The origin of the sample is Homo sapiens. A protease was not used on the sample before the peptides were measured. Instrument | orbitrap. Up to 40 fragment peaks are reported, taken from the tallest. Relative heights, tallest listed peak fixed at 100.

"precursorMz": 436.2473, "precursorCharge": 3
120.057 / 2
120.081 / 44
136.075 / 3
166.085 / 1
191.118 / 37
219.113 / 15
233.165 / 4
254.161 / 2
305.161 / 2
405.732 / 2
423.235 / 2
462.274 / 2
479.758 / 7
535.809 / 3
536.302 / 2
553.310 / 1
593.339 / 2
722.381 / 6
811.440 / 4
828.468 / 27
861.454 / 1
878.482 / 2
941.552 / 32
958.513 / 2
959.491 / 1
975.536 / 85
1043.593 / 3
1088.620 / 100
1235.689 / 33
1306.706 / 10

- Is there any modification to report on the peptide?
  Negative.

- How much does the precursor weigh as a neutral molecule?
  1305.720 Da, from (m/z − 1.00728) × 3.

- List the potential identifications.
  AFLPREAVTRF
Estimated probability: 0.99
Alternatives: nothing close

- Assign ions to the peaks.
  166.085 y(1) | 423.235 y(3) | 593.339 y(5) | 722.381 y(6) | 878.482 y(7) | 975.536 y(8) | 1088.620 y(9) | 1235.689 y(10) | 219.113 b(2) | 305.161 y(2)-NH3 | 861.454 y(7)-NH3 | 958.513 y(8)-NH3 | 479.758 y(8)-NH3^2 | 535.809 y(9)-H2O^2 | 536.302 y(9)-NH3^2 | 191.118 a(2) | 254.161 int(PR) | 553.310 int(PREAV) | 120.081 immonium F